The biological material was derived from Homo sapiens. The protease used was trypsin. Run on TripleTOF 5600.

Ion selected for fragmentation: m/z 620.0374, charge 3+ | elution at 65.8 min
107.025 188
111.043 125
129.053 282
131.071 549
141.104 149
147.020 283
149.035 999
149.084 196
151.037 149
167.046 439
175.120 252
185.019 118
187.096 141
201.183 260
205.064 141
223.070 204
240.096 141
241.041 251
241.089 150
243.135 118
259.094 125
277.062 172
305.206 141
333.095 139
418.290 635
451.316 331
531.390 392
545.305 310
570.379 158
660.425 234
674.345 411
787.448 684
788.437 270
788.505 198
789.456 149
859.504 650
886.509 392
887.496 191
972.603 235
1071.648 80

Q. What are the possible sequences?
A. {"(+304.21)-LLEQALVIEEQLR": "99%"}

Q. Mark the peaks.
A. 175.120 is y1, 545.305 is y4, 674.345 is y5, 886.509 is y7, 418.290 is b1, 531.390 is b2, 660.425 is b3, 859.504 is b5, 972.603 is b6